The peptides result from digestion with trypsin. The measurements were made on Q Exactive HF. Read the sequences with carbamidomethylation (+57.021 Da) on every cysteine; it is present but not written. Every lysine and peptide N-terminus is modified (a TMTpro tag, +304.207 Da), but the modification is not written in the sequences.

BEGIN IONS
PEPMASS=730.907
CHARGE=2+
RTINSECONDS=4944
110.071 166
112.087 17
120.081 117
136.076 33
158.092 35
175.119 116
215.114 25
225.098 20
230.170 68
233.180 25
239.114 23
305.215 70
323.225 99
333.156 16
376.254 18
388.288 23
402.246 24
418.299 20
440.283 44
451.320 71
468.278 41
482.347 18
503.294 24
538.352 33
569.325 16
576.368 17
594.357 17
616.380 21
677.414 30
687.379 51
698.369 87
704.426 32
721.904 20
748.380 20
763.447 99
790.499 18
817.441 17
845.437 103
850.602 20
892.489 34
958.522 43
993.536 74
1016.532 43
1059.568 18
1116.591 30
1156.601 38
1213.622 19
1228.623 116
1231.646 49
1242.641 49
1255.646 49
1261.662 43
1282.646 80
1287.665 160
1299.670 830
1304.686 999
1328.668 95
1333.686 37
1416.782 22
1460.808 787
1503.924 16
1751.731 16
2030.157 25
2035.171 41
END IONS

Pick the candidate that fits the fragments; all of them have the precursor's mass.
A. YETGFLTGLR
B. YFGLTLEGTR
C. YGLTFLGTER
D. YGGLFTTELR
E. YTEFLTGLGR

Pick E, YTEFLTGLGR. How many b and y ions match? 6 for A, 3 for B, 3 for C, 3 for D and 14 for E.

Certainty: 99%
Explained peaks:
ion	m/z
R-NH3 immonium	112.087
F immonium	120.081
Y immonium	136.076
y1-NH3	158.092
y1	175.119
y2-NH3	215.114
whole tag	305.215
y4	402.246
a1	440.283
b1	468.278
y5	503.294
b2	569.325
y6	616.380
b3	698.369
parent-H2O++	721.904
y7	763.447
a4	817.441
b4	845.437
y8	892.489
b5	958.522
y9	993.536
b6	1059.568
b7	1116.591
parent	1460.808